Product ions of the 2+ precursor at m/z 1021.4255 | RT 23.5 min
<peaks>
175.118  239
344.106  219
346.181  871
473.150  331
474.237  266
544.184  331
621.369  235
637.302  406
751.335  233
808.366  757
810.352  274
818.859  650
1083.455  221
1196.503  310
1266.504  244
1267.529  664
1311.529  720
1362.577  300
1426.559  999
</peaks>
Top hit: GM(+15.99)SGGPIDNNM(+15.99)QGNYQGNR
ID confidence: 0.99
Modified residues: oxidation on M2 and oxidation on M11
Theoretical neutral mass: 2040.8378 Da
Precursor error: -0.7 ppm
Explained intensity: 68%
Residues whose order the peaks leave open: G1-G5, P6-I7, M11-Q12, G17-N18
Peak labels:
175.12,y1+
346.18,y3+
474.24,y4+
637.30,y5+
751.34,y6+
808.37,y7+
1083.46,y9+
1311.53,y11+
1426.56,y12+
818.86,y14++
810.35,y14-NH3++

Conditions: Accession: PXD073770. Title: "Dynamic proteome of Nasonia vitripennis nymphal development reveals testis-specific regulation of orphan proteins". The sample derives from Nasonia vitripennis. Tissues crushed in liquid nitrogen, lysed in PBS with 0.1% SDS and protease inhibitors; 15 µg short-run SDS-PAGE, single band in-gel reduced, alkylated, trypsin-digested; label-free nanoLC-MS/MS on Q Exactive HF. The proteins underwent trypsin digestion. Acquired on Q Exactive HF.